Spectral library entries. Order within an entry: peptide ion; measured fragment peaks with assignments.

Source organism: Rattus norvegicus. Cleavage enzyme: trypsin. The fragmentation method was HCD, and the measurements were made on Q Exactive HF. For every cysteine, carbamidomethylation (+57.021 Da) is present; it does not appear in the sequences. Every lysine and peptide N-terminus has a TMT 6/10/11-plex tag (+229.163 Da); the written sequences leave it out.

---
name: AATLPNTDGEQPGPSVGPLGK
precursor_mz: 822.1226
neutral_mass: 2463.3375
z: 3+
mz: [101.072,110.072,120.081,136.075,155.082,167.081,175.118,185.093,187.072,212.104,224.102,226.119,230.171,248.181,266.151,301.205,302.098,321.156,322.220,323.173,329.240,339.168,372.244,376.276,392.228,410.238,420.225,428.177,433.299,438.236,473.291,477.249,485.197,492.309,495.252,520.827,526.785,535.786,542.346,546.393,558.383,568.369,569.346,585.373,586.377,591.796,596.228,597.218,603.368,614.246,624.372,631.262,643.436,694.390,699.457,700.457,713.313,724.291,724.450,731.430,732.406,732.868,742.300,787.423,789.952,790.452,790.944,791.429,795.431,795.523,797.474,799.521,800.508,805.443,807.201,807.453,807.692,812.920,813.419,816.432,816.777,886.542,898.528,899.514,983.611,996.036,1013.549,1040.638,1041.655,1070.563,1137.687,1171.592,1199.613,1216.619,1299.669,1309.647,1310.632,1327.673,1481.722,1486.713]
RelativeIntensity: [6,7,3,3,10,3,4,4,6,6,3,5,19,9,5,4,3,18,4,6,5,8,6,18,4,6,21,10,23,8,20,5,4,18,5,4,4,4,3,5,6,10,68,3,86,3,3,3,3,6,7,3,38,3,4,100,3,3,15,14,5,3,9,3,6,8,5,3,4,3,14,15,4,5,6,6,4,3,5,4,4,3,7,3,16,4,20,8,5,5,48,3,24,4,6,3,3,37,3,3]
annotation: ["imm. Q",null,null,null,"PG internal","PS-H2O internal",null,"PS internal","GE internal","PN internal",null,"QP internal","tag ion",null,null,"b1","DGE internal",null,"y4^2",null,null,"PGPS internal","b2","y1",null,null,null,"PNTD internal","y2","PGPSV internal","b3",null,"PNTDG internal","y8^2",null,null,null,null,null,null,"a4","b4-H2O","y10^2",null,"b4",null,null,null,null,"PNTDGE internal","y11-H2O^2",null,"y4",null,null,"y5",null,null,null,null,null,null,null,null,null,null,null,null,null,null,"b6","y6",null,null,null,null,null,null,null,null,null,null,"b7",null,"y8",null,"b8","y9",null,"b9","y10",null,"b10",null,"a11",null,null,"b11",null,null]
Match confidence: firm, 99%

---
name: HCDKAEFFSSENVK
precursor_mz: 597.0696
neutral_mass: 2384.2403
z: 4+
mz: [102.056,107.099,110.072,120.081,120.090,136.076,157.062,175.118,179.856,186.124,189.087,199.072,214.118,216.064,216.638,216.671,216.705,216.742,216.807,216.833,217.081,217.104,217.143,217.164,217.186,230.171,244.095,248.181,286.106,295.201,304.296,321.201,321.649,331.126,333.852,357.532,367.229,368.855,375.272,376.221,376.276,391.217,400.546,415.797,449.571,463.308,475.346,485.327,489.261,500.777,504.334,521.599,535.794,544.608,555.333,572.360,586.324,589.390,591.019,599.818,600.314,624.312,642.289,659.854,673.851,700.412,701.407,718.433,733.388,738.394,747.385,776.900,781.886,782.403,788.432,790.900,805.464,806.477,816.409,816.924,820.422,825.412,834.420,857.463,875.466,876.481,889.942,890.426,892.504,898.942,955.958,1037.576,1038.545,1041.553,1871.149]
RelativeIntensity: [12,2,14,43,3,5,2,3,2,4,3,5,3,2,2,4,16,4,3,3,5,3,3,11,10,21,4,10,3,2,6,3,3,3,3,4,5,2,5,5,100,3,17,2,12,3,25,4,4,4,3,4,7,3,3,11,3,35,6,3,35,3,7,8,35,3,9,6,7,3,17,3,10,6,6,9,5,3,5,4,3,8,6,3,6,3,3,4,4,9,7,3,3,2,2]
annotation: ["imm. E",null,"imm. H","imm. F",null,null,null,null,null,"NV-CO internal","SE-CO internal","SE-H2O internal","NV internal",null,null,null,null,null,null,null,"SE internal",null,null,null,null,"tag ion","EN internal",null,null,"y3^2",null,null,"b3^2","SEN internal","b4^3","b5^3","b1",null,null,null,"y1",null,"b6^3",null,"b7^3",null,"y2",null,null,null,null,null,"b5^2",null,null,"y3-NH3",null,"y3",null,null,"b6^2",null,"b3",null,"b7^2","y4-H2O","y4-NH3","y4",null,"b8-H2O^2","b8^2",null,"b9-H2O^2",null,"y5-NH3","b9^2","y5",null,null,null,null,"b10-H2O^2","b10^2",null,"y6-NH3",null,"b11-H2O^2","b11-NH3^2","y6","b11^2","b12^2",null,null,null,null]
Match confidence: firm, 99%

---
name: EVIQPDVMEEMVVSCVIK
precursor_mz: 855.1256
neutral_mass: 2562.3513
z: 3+
mz: [102.055,104.053,107.967,120.081,133.086,136.077,169.097,175.119,197.128,198.076,213.086,230.114,230.170,231.117,243.134,259.093,261.090,304.297,312.155,327.120,347.139,360.161,376.276,388.187,390.132,426.185,456.255,457.234,458.289,463.309,466.238,473.333,489.360,491.793,501.275,505.791,513.773,571.301,571.370,571.811,572.235,579.323,588.430,606.246,635.829,636.335,659.395,685.448,688.341,691.334,698.435,699.426,700.341,700.858,701.268,702.289,719.322,739.870,742.514,745.365,748.460,753.951,766.386,810.490,817.474,822.880,823.377,827.438,834.484,835.493,837.475,844.437,856.946,857.457,867.031,901.523,911.505,913.460,917.562,931.474,934.561,956.516,975.079,975.568,977.556,992.527,1010.575,1031.615,1033.618,1034.636,1044.554,1067.143,1131.661,1141.618,1164.675,1188.204,1188.689,1270.654,1399.698,1530.732]
RelativeIntensity: [5,16,7,10,7,11,5,7,5,5,11,4,19,6,5,20,25,6,12,12,5,5,93,6,39,13,11,9,6,5,6,5,64,7,9,41,6,7,12,11,13,6,26,5,13,14,7,5,4,7,12,100,12,16,19,6,5,6,11,11,32,14,5,8,5,5,7,4,6,70,8,10,5,6,5,7,24,10,11,10,49,6,16,13,7,4,63,8,13,7,13,10,15,18,5,5,6,7,11,7]
annotation: ["imm. E","imm. M",null,null,null,null,null,null,null,null,"PD internal",null,"tag ion","VM internal",null,"EE internal","ME internal",null,"PDV internal",null,"VSC internal","VME internal","y1",null,"MEE internal",null,null,null,null,null,null,null,"y2",null,null,null,null,null,"b3",null,null,null,"y3",null,null,null,null,null,null,null,null,"b4",null,null,null,null,null,null,null,null,"y4",null,null,null,"y5-H2O",null,null,null,null,"y5",null,null,null,null,null,null,"b6",null,null,null,"y6",null,null,null,null,null,"b7",null,null,null,null,null,null,"b8","y8",null,null,"b9","b10","b11"]
Match confidence: firm, 99%

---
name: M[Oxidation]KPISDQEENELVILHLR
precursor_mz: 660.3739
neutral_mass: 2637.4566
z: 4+
mz: [101.071,102.055,110.072,120.081,136.076,159.092,175.119,183.150,209.104,211.145,216.098,217.055,217.080,230.170,244.092,248.181,263.070,274.119,288.204,329.183,343.255,367.230,374.102,376.276,386.750,392.114,425.262,433.300,463.309,470.277,472.805,497.273,498.270,538.346,541.835,545.287,558.347,559.349,562.357,565.277,573.348,573.833,592.635,592.784,601.369,602.354,606.778,606.865,611.276,613.880,616.363,617.354,628.812,629.358,629.868,633.338,637.867,639.020,642.369,644.359,649.385,651.444,654.023,654.352,662.019,670.421,670.911,675.442,686.392,702.386,717.382,734.910,750.502,766.906,771.487,772.495,773.395,791.934,823.927,830.469,856.455,863.582,866.423,874.454,879.946,888.444,901.935,911.992,920.438,929.534,944.994,945.482,971.466,975.486,1004.456,1035.463,1059.491,1075.500,1212.548,1221.545]
RelativeIntensity: [9,21,81,10,14,100,24,9,7,7,5,14,15,40,6,17,16,7,6,6,6,21,9,34,14,10,16,8,11,7,10,7,78,21,6,16,7,26,25,6,10,17,8,11,7,9,8,65,6,24,10,6,7,24,11,35,12,17,6,43,6,32,7,11,47,18,8,13,7,19,9,7,36,20,9,76,34,8,19,6,11,13,7,7,6,29,8,9,9,7,9,7,11,8,27,63,8,37,7,7]
annotation: ["imm. Q","imm. E","imm. H",null,null,null,"y1",null,null,null,null,null,null,"tag ion",null,null,null,null,"y2",null,null,null,null,null,null,null,"y3",null,null,null,"b4^2",null,null,"y4",null,null,null,null,null,null,null,"b6^2",null,null,null,null,null,null,null,null,null,null,null,null,null,null,"b7^2",null,null,null,null,null,null,null,null,null,null,null,null,"b8^2",null,null,"y6","b9^2",null,null,null,null,"b10^2",null,null,"y7",null,null,null,"b11^2",null,null,null,null,"b12^2",null,null,null,null,null,null,null,null,null]
Match confidence: firm, 99%